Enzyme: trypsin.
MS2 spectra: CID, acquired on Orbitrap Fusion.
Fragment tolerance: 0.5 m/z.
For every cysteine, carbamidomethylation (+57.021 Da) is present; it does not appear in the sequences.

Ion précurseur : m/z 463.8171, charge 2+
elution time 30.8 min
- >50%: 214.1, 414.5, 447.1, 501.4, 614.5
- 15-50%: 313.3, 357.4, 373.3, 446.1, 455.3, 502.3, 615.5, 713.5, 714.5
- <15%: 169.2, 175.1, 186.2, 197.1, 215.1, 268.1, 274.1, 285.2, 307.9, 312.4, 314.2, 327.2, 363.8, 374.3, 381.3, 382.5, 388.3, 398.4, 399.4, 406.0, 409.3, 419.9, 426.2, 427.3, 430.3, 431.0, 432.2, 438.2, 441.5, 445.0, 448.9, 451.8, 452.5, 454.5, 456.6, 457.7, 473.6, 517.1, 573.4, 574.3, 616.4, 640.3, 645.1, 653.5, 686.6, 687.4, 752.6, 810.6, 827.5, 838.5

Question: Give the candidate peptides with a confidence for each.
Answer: {"VNVIKVVR": "99%"}

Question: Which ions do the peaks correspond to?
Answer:
y1: 175.1
y2: 274.1
y3: 373.3
y4: 501.4
y5: 614.5
y6: 713.5
y6^2: 357.4
y7: 827.5
y7^2: 414.5
b2: 214.1
b3: 313.3
b4: 426.2
b6: 653.5
b7: 752.6
y7-NH3: 810.6
b2-NH3: 197.1
b4-NH3: 409.3
a2: 186.2
a3: 285.2
y3 iso1: 374.3
b4 iso1: 427.3
y4 iso1: 502.3
y5 iso1: 615.5
y6 iso1: 714.5

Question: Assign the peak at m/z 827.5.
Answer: The ion y7 accounts for m/z 827.5: the last 7 residues (NVIKVVR), charge 1+.